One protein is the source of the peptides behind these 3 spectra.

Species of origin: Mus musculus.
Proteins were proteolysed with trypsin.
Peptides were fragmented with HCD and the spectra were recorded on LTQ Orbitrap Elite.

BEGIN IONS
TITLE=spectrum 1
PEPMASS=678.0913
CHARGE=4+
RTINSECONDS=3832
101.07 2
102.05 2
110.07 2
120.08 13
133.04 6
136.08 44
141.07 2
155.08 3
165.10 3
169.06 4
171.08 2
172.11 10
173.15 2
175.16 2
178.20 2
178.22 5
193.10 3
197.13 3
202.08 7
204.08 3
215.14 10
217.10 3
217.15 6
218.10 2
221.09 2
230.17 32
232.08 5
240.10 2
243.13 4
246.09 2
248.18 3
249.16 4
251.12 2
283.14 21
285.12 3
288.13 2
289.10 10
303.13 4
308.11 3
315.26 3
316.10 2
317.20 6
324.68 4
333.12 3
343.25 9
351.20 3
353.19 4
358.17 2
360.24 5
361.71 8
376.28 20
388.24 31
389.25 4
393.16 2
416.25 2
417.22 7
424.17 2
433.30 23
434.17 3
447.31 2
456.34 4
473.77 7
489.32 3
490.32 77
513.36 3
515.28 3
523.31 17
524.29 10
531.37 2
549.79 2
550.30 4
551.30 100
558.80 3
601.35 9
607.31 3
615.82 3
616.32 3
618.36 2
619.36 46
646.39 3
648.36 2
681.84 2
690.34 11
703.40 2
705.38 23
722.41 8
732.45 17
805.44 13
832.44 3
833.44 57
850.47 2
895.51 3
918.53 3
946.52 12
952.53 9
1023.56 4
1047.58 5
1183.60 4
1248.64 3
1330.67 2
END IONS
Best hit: [TMT6plex]-SAYPGQITSNMFC[Carbamidomethyl]AGYLEGGK[TMT6plex] (0.99)
Ions assigned: 376.28 y1, 433.30 y2, 217.15 y2(2+), 490.32 y3, 619.36 y4, 732.45 y5, 895.51 y6, 952.53 y7, 1023.56 y8, 1183.60 y9, 1330.67 y10, 317.20 b1, 388.24 b2, 551.30 b3, 648.36 b4, 705.38 b5, 833.44 b6, 946.52 b7, 1248.64 b10, 601.35 y4-H2O, 360.24 a2, 523.31 a3, 805.44 a6, 918.53 a7, 155.08 internal PG, 193.10 internal GY-CO, 197.13 internal IT-H2O, 202.08 internal SN, 204.08 internal C[Carbamidomethyl]A-CO, 215.14 internal IT, 218.10 internal NM-CO, 221.09 internal GY, 232.08 internal C[Carbamidomethyl]A, 243.13 internal LE, 246.09 internal NM, 283.14 internal PGQ, 285.12 internal TSN-H2O, 289.10 internal C[Carbamidomethyl]AG, 303.13 internal TSN, 308.11 internal FC[Carbamidomethyl], 333.12 internal SNM, 393.16 internal NMF, 434.17 internal TSNM, 101.07 immonium Q, 102.05 immonium E, 120.08 immonium F, 133.04 immonium C(cam), 136.08 immonium Y, 230.17 intact tag

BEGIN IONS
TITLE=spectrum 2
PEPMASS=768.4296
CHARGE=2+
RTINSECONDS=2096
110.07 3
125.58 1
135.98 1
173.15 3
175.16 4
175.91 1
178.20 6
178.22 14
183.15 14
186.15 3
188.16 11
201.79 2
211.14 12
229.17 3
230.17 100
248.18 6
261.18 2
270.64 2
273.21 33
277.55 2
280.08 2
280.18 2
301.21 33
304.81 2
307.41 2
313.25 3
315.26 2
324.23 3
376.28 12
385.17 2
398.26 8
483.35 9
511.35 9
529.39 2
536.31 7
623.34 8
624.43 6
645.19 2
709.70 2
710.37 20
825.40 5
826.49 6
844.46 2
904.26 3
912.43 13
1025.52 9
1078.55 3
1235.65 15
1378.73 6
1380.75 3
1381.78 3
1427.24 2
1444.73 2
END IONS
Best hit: [TMT6plex]-APILSDSSC[Carbamidomethyl]K[TMT6plex] (0.99)
Ions assigned: 376.28 y1, 536.31 y2, 623.34 y3, 710.37 y4, 825.40 y5, 912.43 y6, 1025.52 y7, 1235.65 y9, 301.21 b1, 398.26 b2, 511.35 b3, 624.43 b4, 826.49 b6, 273.21 a1, 483.35 a3, 183.15 internal PI-CO, 211.14 internal PI, 324.23 internal PIL, 230.17 intact tag

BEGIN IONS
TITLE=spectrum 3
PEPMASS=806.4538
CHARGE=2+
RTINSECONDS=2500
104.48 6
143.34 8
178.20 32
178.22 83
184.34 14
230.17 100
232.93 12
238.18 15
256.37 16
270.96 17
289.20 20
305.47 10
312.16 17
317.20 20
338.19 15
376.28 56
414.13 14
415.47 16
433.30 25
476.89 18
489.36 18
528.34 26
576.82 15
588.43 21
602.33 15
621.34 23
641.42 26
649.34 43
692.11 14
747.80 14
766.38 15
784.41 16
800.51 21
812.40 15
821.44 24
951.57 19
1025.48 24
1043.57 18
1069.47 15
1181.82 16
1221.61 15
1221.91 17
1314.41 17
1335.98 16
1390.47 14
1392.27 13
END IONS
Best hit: [TMT6plex]-SSGTSYPDVLK[TMT6plex] (0.99)
Ions assigned: 376.28 y1, 489.36 y2, 588.43 y3, 800.51 y5, 317.20 b1, 649.34 b5, 812.40 b6, 289.20 a1, 621.34 a5, 312.16 internal PDV, 230.17 intact tag

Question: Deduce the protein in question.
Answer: Serine protease 1 (PRSS1, P00760, Bos taurus).

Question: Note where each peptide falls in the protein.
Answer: SSGTSYPDVLK (149-159), APILSDSSCK (163-172), SAYPGQITSNMFCAGYLEGGK (173-193).

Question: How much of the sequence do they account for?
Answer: 42 out of 246 residues (17%).